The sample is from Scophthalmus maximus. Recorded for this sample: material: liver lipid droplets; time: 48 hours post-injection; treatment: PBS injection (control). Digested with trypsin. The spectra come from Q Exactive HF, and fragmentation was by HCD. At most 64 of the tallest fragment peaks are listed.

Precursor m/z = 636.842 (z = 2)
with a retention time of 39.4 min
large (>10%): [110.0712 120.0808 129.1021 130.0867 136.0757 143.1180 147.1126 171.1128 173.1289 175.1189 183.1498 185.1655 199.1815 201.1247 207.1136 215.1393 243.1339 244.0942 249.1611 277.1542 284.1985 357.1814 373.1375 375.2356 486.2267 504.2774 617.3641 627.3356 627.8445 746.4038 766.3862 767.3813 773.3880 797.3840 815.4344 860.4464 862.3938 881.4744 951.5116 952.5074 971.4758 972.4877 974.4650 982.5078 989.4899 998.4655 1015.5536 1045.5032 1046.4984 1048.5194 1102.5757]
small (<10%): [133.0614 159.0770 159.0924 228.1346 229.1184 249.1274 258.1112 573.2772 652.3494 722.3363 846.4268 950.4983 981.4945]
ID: AVLENELESIR
Probability correct: 0.99
Chemical formula: C54H93N15O20
Theoretical neutral mass: 1271.6721 Da
Bonds covered: 8 of 10
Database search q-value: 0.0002
Neutral mass: 1271.669 Da
Fragment ions:
mz,ion
860.4464,y7
989.4899,y8
143.1180,a2
1102.5757,y9
171.1128,b2
617.3641,y5
175.1189,y1
504.2774,y4
746.4038,y6
627.8445,precursor-H2O++
284.1985,b3
375.2356,y3
972.4877,y8-H2O 13C
373.1375,internal ENE
971.4758,y8-H2O